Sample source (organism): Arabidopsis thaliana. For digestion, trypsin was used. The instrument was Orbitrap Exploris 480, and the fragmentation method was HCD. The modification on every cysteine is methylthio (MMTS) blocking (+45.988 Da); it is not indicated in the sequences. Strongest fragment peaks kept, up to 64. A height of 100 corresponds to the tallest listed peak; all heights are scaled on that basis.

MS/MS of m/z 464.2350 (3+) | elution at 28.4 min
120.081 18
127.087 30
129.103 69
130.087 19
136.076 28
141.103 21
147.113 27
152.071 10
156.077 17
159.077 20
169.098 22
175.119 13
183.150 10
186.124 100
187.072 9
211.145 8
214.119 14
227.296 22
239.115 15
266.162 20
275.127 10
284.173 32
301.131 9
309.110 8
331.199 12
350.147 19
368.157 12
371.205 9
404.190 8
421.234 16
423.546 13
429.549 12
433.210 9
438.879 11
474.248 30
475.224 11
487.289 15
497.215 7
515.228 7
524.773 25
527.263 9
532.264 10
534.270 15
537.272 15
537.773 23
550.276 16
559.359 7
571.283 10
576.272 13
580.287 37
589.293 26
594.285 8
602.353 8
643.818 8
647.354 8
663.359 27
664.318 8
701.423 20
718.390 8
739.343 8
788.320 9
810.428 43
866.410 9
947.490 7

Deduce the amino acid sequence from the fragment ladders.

The precursor m/z of 464.2350 at charge 3+ translates to a neutral mass of 1389.683 Da.

y series, reading in from the C-terminus, initial value water plus a proton (19.018):
y1 147.113: +128.095 = K
y2 284.173: +137.060 = H
y3 421.234: +137.061 = H
y4 550.276: +129.042 = E
y5 663.359: +113.083 = L/I
y6 810.428: +147.069 = F
y7 947.490: +137.062 = H
From the last y ion up to MH+: 443.20 = an open gap

Combined: {443.20}HFLEHHK. These steps give only the mass of each gap. L is written for L/I.

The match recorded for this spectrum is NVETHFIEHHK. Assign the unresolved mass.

443.20 = NVET (calculated 443.202)
Whole peptide: calculated 1389.679 Da, measured 1389.683.

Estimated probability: 99%
Labelled peaks: 120.08 (immonium F), 129.10 (y1-H2O+), 130.09 (y1-NH3+), 147.11 (y1+), 186.12 (a2+), 214.12 (b2+), 266.16 (y2-H2O+), 284.17 (y2+), 350.15 (ETH-H2O internal), 368.16 (ETH internal), 421.23 (y3+), 474.25 (y7++), 515.23 (ETHF internal), 524.77 (y8++), 527.26 (HFIE internal), 532.26 (y4-H2O+), 550.28 (y4+), 580.29 (y9-H2O++), 589.29 (y9++), 663.36 (y5+), 810.43 (y6+), 947.49 (y7+)